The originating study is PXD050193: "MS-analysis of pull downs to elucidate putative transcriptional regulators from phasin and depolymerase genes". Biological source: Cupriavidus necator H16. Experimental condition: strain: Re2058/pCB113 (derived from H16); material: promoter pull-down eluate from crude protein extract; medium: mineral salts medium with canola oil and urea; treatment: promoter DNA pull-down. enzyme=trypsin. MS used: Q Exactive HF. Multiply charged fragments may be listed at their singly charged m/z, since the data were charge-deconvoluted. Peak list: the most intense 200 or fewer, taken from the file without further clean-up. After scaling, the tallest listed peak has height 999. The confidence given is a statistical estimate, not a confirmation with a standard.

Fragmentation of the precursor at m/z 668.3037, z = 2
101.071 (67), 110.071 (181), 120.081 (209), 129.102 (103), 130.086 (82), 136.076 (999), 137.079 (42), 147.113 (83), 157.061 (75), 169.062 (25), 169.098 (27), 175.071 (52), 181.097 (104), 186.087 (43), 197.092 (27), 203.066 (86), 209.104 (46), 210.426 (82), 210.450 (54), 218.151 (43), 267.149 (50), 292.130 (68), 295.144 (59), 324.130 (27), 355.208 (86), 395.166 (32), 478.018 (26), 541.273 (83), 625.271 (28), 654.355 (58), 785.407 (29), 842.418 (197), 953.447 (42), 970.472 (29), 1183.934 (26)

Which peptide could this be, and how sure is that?
SDYQGMLGEHAK
How sure: 99%

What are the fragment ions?
immonium Q	101.071
immonium H	110.071
y1-H2O	129.102
y1-NH3	130.086
immonium Y	136.076
immonium Y M+1	137.079
y1	147.113
a2	175.071
internal-QG	186.087
b2	203.066
internal-HA	209.104
y2	218.151
internal-YQ	292.130
internal-GEH	324.130
y3	355.208
internal-GEHA	395.166
y5	541.273
y6	654.355
y7	785.407
y8	842.418
y9-NH3	953.447
y9	970.472

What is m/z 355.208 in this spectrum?
The signal at m/z 355.208 corresponds to y3, namely the last 3 residues (HAK), charge 1+.